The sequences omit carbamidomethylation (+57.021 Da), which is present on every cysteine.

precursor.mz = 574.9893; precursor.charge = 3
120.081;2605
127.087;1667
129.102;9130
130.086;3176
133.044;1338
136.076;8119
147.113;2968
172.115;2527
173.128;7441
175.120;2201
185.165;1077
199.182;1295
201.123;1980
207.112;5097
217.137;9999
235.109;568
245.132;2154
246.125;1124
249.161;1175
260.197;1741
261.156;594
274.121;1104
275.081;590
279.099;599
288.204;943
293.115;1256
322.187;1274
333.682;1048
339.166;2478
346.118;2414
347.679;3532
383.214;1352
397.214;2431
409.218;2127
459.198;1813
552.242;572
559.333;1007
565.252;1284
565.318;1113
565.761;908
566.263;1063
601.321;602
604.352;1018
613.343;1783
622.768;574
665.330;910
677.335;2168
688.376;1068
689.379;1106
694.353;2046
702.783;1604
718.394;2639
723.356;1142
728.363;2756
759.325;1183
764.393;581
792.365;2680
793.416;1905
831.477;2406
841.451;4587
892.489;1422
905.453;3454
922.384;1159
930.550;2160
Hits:
1) KLADHEVVINCAILK: 99%
PTMs: only the fixed ones; Elemental formula: C76H131N21O22S; Theoretical neutral mass: 1721.9498 Da; Precursor error: -2.2 ppm; Explained intensity: 33%; Backbone bonds with an ion: 8 of 14; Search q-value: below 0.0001; Observed mass: 1721.946 Da
Labelled peaks: 129.102 (y1-H2O) | 347.679 (b6²⁺) | 130.086 (y1-NH3) | 147.113 (y1) | 718.394 (y6) | 339.166 (b6-NH3²⁺) | 397.214 (b7²⁺) | 346.118 (internal NCA) | 831.477 (y7) | 677.335 (b6-NH3) | 930.550 (y8) | 694.353 (b6) | 793.416 (b7) | 260.197 (y2) | 892.489 (b8) | 133.044 (imm C(cam)) | 565.318 (b5) | 604.352 (y5)

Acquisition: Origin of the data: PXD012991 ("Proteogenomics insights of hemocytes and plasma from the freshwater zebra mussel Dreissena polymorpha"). Source species: Dreissena polymorpha. Proteolytic enzyme: trypsin. MS instrument: Q Exactive.